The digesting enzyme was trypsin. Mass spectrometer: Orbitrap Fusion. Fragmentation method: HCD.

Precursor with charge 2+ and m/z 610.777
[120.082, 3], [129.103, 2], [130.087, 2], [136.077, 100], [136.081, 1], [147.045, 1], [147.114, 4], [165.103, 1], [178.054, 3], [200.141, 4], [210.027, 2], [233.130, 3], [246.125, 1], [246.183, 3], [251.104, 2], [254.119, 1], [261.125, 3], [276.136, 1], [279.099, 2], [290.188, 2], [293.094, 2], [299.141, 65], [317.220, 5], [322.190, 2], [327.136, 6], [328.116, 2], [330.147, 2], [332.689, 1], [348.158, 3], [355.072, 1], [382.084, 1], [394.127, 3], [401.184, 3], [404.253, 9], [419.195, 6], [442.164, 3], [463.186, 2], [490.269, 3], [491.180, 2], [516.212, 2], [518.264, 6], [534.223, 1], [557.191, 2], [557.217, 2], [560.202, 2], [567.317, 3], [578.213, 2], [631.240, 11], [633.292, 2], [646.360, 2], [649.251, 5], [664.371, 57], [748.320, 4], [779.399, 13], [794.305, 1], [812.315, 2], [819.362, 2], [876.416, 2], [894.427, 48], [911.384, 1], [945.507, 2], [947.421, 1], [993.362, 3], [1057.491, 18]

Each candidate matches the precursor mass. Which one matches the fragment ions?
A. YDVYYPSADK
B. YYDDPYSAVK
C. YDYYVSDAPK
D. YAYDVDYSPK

Candidate B. Ion matches (b and y): 3 for A, 13 for B, 5 for C and 2 for D.

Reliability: 99%
Interpreted peaks: y1 147.114, y2 246.183, y3 317.220, y4 404.253, y5 567.317, y6 664.371, y6^2 332.689, y7 779.399, y8 894.427, y9 1057.491, b2 327.136, b3 442.164, b4 557.191, y1-18 129.103, y1-17 130.087, y6-18 646.360, y8-18 876.416, a2 299.141, internal PY-28 233.130, internal YS 251.104, internal PY 261.125, internal YD 279.099, internal DDP 328.116, internal PYS-18 330.147, internal PYS 348.158, internal YDD 394.127, internal PYSA 419.195, internal DPYS 463.186, internal YDDP 491.180, internal PYSAV 518.264, imm(Y) 136.077